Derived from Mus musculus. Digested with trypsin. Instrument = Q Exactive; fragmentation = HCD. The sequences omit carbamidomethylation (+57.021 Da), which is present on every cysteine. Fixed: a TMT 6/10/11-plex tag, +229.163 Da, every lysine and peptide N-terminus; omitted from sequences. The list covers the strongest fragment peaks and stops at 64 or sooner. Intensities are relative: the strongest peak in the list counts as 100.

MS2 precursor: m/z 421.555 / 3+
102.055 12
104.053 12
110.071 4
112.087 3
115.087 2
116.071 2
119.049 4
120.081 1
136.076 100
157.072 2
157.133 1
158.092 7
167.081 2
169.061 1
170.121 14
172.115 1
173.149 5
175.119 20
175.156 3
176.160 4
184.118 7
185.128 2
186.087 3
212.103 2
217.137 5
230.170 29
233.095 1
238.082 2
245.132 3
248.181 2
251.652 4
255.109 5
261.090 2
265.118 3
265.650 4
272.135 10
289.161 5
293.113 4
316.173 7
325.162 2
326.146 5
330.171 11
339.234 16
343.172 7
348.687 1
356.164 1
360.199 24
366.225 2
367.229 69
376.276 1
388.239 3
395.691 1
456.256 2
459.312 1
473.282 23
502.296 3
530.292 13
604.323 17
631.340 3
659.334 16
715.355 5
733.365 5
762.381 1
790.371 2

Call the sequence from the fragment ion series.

With m/z 421.555 and charge 3+, the precursor has a neutral mass of 1261.643 Da.

The y series goes from the C-terminus, and its starting value is water plus a proton (19.018):
y1 175.119: +156.101 = R
y2 289.161: +114.042 = N
y3 360.199: +71.038 = A
y4 473.282: +113.083 = L/I
y5 604.323: +131.041 = M
y6 733.365: +129.042 = E
MH+ exceeds the last y ion by 529.29, corresponding to a gap (could be H + Y, or N + W, after taking off the terminal +229.16, in either order)

b ions: N-terminus first, starting mass one proton (1.007):
b1 367.229: +366.222 = H with the terminal +229.16
b2 530.292: +163.063 = Y
b3 659.334: +129.042 = E
b4 790.371: +131.037 = M

The sequence assigned to this spectrum is HYEMLANR, and its computed mass is 1261.644 Da. Caveat: nothing in these steps tells L from I.

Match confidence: 0.99
Assigned peaks: {"imm E": 102.055, "imm M": 104.053, "imm H": 110.071, "imm R-NH3": 112.087, "imm Y": 136.076, "internal-LA-CO": 157.133, "y(1)-NH3": 158.092, "y(1)": 175.119, "b(1)(2+)": 184.118, "internal-LA": 185.128, "internal-AN": 186.087, "internal-ML-CO": 217.137, "cleaved tag": 230.170, "internal-EM-CO": 233.095, "internal-ML": 245.132, "internal-EM": 261.090, "internal-YE-CO": 265.118, "b(2)(2+)": 265.650, "y(2)-NH3": 272.135, "y(2)": 289.161, "internal-YE": 293.113, "b(3)(2+)": 330.171, "a(1)": 339.234, "y(3)-NH3": 343.172, "y(3)": 360.199, "b(1)": 367.229, "b(4)(2+)": 395.691, "y(4)-NH3": 456.256, "y(4)": 473.282, "a(2)": 502.296, "b(2)": 530.292, "y(5)": 604.323, "a(3)": 631.340, "b(3)": 659.334, "y(6)-H2O": 715.355, "y(6)": 733.365, "a(4)": 762.381, "b(4)": 790.371}